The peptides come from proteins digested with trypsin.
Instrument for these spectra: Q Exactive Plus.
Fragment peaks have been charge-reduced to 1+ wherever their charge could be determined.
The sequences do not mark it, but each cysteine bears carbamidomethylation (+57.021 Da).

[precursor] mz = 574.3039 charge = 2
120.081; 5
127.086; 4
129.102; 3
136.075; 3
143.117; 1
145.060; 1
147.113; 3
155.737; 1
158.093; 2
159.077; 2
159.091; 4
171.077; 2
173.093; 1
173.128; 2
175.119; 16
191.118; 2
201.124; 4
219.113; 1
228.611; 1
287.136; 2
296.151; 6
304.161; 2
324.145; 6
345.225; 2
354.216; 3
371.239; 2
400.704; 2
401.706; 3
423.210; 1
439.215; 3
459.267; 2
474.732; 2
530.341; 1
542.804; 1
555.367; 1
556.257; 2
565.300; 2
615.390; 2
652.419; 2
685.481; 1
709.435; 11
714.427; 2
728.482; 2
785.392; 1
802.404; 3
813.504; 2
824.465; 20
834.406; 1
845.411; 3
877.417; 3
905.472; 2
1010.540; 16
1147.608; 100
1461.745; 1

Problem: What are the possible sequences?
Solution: HWDGPLAPVR
Certainty: very high
Other candidates: none close

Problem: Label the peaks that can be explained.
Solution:
y1-NH3+ 158.09
imm(W) 159.09
y1+ 175.12
a2+ 296.15
b2+ 324.15
y3-NH3+ 354.22
y3+ 371.24
y5+ 555.37
precursor-H2O++ 565.30
y6+ 652.42
y7+ 709.44
y8+ 824.47
y9+ 1010.54
precursor+ 1147.61